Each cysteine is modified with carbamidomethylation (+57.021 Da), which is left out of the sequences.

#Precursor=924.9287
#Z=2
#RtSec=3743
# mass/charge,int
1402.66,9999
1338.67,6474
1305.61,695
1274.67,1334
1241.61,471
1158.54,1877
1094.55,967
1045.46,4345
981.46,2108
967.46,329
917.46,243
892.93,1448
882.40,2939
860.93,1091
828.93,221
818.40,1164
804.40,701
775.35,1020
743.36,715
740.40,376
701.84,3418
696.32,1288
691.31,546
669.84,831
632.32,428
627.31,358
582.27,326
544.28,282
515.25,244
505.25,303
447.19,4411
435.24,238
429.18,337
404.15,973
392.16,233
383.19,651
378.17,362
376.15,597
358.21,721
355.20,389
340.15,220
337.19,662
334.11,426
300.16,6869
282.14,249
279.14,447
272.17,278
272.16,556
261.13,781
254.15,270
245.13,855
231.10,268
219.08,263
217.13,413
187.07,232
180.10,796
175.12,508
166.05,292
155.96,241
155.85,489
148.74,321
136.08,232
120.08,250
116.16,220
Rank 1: ADLM[Oxidation]PFLYWNMM[Dioxidation]LR - toss-up, 45%; alternatively ADLM[Oxidation]PFLYWNM[Dioxidation]MLR - toss-up, 45%
The fragments leave the site open.
From protein: Sulfide:quinone oxidoreductase, mitochondrial (SQOR, Q9Y6N5) | Protein positions: 419-432 | Observed mass: 1847.843 Da
Fragment assignments (first sequence):
| m/z | ion |
|---|---|
| 120.08 | imm(F) |
| 136.08 | imm(Y) |
| 175.12 | y1 |
| 187.07 | b2 |
| 217.13 | int PF-CO |
| 245.13 | int PF |
| 261.13 | int LM[Oxidation] |
| 272.16 | a3 |
| 282.14 | b3-H2O |
| 300.16 | b3 |
| 358.21 | int PFL |
| 376.15 | int DLM[Oxidation] |
| 383.19 | b4-CH4SO |
| 392.16 | int M[Oxidation]PF |
| 429.18 | b4-H2O |
| 447.19 | b4 |
| 505.25 | int LM[Oxidation]PF |
| 582.27 | y4 |
| 627.31 | b6-CH4SO |
| 691.31 | b6 |
| 696.32 | y5 |
| 701.84 | y10++ |
| 740.40 | b7-CH4SO |
| 743.36 | y11-CH4SO++ |
| 775.35 | y11++ |
| 804.40 | b7 |
| 882.40 | y6 |
| 892.93 | parent-CH4SO++ |
| 967.46 | b8 |
| 1045.46 | y7 |
| 1158.54 | y8 |
| 1305.61 | y9 |
| 1402.66 | y10 |

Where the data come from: The biological source of the sample is Homo sapiens. Sample details: material: PBMC-derived macrophages; treatment: untreated; time: 48 h; medium: RPMI-1640 with 5% human serum and M-CSF. Enzyme used for proteolysis: trypsin. Run on Orbitrap Exploris 480, fragmented with HCD.